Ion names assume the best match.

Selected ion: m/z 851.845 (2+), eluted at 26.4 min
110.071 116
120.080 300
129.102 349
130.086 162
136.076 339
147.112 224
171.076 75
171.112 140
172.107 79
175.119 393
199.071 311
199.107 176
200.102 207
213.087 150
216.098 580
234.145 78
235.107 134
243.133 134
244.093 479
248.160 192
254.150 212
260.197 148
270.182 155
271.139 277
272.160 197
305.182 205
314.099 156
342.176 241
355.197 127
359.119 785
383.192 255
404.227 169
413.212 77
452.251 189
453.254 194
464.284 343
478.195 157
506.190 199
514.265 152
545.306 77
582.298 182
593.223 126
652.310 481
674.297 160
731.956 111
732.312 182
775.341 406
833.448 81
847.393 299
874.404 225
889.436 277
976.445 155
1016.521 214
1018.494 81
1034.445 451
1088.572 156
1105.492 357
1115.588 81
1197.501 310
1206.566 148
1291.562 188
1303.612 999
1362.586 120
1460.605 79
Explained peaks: 110.071 (H immonium) | 120.080 (F immonium) | 129.102 (y1-H2O) | 130.086 (y1-NH3) | 136.076 (Y immonium) | 147.112 (y1) | 216.098 (a2) | 244.093 (b2) | 248.160 (y2) | 359.119 (b3) | 478.195 (a4) | 506.190 (b4) | 514.265 (y4) | 674.297 (y5) | 775.341 (y6) | 874.404 (y7) | 1034.445 (y8) | 1197.501 (y9)
Best match: [Carbamidomethyl]-GEDFYC[Carbamidomethyl]VTC[Carbamidomethyl]HETK
Match confidence: 55%
Other contenders: GE[Carbamidomethyl]DFYC[Carbamidomethyl]VTC[Carbamidomethyl]HETK [15%]
Too few site-determining ions to place the modification firmly.

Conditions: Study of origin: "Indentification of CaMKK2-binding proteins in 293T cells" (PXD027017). The sample originates from Homo sapiens. Proteins were digested with trypsin. Instrument = Q Exactive; fragmentation = HCD.